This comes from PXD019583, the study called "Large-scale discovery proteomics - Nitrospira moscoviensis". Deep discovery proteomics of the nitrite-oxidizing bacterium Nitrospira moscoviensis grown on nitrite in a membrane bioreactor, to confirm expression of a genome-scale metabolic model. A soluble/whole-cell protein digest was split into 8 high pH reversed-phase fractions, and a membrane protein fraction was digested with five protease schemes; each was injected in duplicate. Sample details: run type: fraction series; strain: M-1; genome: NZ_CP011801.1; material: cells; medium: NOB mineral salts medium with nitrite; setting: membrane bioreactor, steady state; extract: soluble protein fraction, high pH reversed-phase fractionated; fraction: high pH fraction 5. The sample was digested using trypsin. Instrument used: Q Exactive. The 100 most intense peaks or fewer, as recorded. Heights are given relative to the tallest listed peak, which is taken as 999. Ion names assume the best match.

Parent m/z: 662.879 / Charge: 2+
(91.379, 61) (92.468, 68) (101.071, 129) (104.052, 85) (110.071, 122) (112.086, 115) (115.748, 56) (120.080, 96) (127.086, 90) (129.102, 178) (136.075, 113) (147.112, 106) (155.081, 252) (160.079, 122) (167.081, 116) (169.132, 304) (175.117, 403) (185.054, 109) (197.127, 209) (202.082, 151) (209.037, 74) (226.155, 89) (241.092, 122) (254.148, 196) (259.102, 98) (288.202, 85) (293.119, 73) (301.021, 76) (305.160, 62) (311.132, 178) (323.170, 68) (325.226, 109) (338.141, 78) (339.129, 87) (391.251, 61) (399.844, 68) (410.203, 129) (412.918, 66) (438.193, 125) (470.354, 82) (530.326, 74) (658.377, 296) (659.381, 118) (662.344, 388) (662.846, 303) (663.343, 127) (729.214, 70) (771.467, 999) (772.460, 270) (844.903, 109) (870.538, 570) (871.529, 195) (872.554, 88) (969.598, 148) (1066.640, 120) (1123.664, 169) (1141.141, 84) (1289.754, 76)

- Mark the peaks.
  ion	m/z
immonium Q	101.071
immonium R-NH3	112.086
internal GP-CO	127.086
internal GP	155.081
internal PV-CO	169.132
y1	175.117
b2-NH3	185.054
internal PV	197.127
b2	202.082
b3-H2O	241.092
internal GPV	254.148
b3	259.102
y2	288.202
b4-H2O	338.141
b4-NH3	339.129
b5-NH3	438.193
y4	530.326
y5	658.377
y5 iso1	659.381
y6	771.467
y7	870.538
y8	969.598
y9	1066.640
y10	1123.664

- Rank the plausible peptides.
  - SNGPVVLQELIR (99%)

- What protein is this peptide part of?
  Holliday junction branch migration complex subunit RuvA (ruvA, A0A0K2G854), residues 182 to 193.

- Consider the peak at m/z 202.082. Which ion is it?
  The peak at m/z 202.082 comes from b2, that is, the first 2 residues (SN), charge 1+.